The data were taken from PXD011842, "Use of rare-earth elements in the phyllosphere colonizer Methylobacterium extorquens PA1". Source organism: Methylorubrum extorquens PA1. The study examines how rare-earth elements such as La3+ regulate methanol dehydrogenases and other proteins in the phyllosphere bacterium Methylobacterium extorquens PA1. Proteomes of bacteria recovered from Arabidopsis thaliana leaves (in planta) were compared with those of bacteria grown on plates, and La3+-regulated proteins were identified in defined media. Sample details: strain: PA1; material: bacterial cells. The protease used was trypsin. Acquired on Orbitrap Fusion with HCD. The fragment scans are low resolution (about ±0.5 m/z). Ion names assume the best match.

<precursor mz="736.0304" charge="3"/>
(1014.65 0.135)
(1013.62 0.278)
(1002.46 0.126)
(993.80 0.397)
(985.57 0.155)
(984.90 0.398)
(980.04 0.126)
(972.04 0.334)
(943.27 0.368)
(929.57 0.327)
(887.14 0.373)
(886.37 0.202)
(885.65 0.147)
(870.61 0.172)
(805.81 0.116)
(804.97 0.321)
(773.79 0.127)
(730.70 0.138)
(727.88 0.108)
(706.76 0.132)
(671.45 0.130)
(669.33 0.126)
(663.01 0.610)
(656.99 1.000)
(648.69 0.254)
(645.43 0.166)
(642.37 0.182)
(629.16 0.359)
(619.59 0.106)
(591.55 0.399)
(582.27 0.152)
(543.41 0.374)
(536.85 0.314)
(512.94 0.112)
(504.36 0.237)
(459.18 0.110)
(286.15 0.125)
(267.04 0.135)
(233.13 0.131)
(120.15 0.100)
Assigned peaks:
mz,ion
512.94,y(13)³⁺
870.61,b(8)
504.36,b(9)²⁺
804.97,b(14)²⁺
886.37,b(15)²⁺
943.27,b(16)²⁺
629.16,b(16)³⁺
993.80,b(17)²⁺
663.01,b(17)³⁺
642.37,a(6)
591.55,b(15)³⁺ or y(10)-H2O²⁺
Best candidate: RIATVEAEHQAMRDYITMA
P(correct): 0.90
Runners-up: n/a
Modified residues: none
Elemental formula: C93H152N28O30S2
Theoretical neutral mass: 2205.0671 Da
Explained intensity: 35%
Bonds covered: 7 of 18
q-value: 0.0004
Precursor neutral mass: 2205.069 Da